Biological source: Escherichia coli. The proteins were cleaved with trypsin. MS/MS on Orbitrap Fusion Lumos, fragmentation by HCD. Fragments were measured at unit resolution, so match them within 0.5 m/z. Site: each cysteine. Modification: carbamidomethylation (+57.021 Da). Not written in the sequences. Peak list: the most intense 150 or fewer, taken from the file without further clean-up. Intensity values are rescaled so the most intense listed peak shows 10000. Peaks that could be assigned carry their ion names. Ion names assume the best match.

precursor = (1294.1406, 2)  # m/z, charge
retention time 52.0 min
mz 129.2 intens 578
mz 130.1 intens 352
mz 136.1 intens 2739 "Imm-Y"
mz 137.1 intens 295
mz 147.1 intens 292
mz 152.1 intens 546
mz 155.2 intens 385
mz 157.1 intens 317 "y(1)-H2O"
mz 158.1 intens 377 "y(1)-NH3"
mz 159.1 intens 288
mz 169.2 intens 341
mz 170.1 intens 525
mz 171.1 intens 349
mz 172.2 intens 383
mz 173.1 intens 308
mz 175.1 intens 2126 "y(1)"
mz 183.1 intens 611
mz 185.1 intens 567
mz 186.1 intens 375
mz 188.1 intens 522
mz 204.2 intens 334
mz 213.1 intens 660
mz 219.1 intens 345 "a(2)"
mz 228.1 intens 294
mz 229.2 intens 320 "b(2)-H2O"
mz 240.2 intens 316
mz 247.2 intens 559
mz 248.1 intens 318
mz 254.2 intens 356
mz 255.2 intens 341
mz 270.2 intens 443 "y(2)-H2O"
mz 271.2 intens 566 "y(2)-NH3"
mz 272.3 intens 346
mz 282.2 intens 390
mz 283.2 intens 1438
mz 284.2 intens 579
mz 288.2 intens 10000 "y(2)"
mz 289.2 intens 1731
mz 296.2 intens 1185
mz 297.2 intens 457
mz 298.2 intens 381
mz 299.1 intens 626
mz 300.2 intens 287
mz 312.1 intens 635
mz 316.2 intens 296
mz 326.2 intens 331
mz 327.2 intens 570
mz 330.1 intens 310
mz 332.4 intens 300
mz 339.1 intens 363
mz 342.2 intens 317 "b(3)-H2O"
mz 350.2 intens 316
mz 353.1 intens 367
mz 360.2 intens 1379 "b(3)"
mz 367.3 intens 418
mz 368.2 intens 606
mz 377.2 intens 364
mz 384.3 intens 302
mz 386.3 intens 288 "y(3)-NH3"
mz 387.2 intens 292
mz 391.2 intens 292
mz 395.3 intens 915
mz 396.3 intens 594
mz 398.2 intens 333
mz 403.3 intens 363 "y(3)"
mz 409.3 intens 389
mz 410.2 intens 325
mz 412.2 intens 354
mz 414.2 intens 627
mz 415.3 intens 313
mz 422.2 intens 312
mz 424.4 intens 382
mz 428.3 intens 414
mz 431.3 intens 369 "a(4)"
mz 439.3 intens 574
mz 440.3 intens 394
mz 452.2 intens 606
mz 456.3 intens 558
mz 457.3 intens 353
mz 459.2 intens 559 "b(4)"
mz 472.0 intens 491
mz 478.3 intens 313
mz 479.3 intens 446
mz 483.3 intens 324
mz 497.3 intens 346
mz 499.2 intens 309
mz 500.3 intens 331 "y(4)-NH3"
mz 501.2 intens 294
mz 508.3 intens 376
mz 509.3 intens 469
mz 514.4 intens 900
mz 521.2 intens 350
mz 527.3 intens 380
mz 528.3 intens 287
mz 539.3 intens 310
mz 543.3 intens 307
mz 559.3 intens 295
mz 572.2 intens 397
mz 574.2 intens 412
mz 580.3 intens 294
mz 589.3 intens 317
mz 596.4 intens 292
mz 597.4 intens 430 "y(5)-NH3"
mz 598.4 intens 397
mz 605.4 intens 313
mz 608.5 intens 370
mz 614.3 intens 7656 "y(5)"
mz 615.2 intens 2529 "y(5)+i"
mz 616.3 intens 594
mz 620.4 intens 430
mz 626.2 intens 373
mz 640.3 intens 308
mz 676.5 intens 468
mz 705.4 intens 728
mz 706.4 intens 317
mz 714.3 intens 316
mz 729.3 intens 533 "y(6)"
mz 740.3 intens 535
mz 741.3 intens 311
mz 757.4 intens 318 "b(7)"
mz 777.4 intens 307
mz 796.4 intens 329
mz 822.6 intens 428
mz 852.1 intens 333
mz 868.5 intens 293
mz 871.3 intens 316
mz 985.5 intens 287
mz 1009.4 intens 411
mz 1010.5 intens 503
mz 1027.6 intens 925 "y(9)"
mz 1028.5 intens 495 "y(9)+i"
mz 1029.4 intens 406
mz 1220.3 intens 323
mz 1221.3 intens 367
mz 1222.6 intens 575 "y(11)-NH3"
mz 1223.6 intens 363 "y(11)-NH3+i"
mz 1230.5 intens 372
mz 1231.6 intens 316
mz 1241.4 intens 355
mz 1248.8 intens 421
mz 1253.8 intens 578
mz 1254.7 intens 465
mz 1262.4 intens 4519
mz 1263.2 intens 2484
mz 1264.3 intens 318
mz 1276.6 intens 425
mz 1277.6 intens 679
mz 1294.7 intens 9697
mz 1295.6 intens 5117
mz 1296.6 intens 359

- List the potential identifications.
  {"M(ox)VLVLGQEYEGLPDAARDPNDLR": "confident"}

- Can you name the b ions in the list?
  b3, b4 and b7.